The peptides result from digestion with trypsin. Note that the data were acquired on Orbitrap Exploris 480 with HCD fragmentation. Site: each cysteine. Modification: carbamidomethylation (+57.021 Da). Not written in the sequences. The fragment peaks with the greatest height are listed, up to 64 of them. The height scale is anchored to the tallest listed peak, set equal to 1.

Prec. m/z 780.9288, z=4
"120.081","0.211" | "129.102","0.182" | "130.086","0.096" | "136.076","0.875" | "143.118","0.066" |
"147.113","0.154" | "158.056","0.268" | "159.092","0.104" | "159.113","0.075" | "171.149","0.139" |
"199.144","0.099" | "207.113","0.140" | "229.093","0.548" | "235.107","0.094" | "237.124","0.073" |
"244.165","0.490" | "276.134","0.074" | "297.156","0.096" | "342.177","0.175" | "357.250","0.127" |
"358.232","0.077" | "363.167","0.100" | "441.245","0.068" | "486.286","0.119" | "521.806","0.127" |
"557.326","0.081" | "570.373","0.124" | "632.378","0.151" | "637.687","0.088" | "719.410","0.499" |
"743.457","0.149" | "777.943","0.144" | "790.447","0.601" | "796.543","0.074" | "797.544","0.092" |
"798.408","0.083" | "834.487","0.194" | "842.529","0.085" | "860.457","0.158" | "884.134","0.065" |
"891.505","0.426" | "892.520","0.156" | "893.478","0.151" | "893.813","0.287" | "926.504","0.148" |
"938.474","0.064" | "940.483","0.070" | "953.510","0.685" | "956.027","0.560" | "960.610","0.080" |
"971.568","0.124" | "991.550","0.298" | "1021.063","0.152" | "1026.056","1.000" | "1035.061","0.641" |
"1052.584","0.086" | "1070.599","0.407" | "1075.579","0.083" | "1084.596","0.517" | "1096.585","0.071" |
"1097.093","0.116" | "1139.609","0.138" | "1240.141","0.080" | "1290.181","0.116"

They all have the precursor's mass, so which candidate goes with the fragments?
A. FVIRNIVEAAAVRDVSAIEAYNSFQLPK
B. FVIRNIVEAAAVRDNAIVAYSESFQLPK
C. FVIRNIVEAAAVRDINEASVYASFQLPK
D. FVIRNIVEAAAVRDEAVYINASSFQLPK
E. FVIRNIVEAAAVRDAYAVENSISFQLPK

(C)

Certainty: confident
Ions assigned: 1026.06 = b19-H2O++ | 136.08 = immonium Y | 953.51 = y8 | 1035.06 = b19++ | 790.45 = y7 | 956.03 = b17++ | 1084.60 = b20++ | 719.41 = y6 | 244.17 = y2 | 891.51 = b16++ | 991.55 = b18++ | 120.08 = immonium F | 834.49 = b15++ | 129.10 = y1-H2O | 147.11 = y1 | 632.38 = y5 | 743.46 = b6 | 777.94 = b14++ | 207.11 = YA-CO internal | 1139.61 = y10 | 521.81 = b9++ | 357.25 = y3 | 971.57 = b8 | 486.29 = b8++ | 363.17 = SFQ internal | 130.09 = y1-NH3 | 235.11 = YA internal | 637.69 = b17+++ | 1052.58 = y9 | 842.53 = b7 | 557.33 = b10++ | 276.13 = FQ internal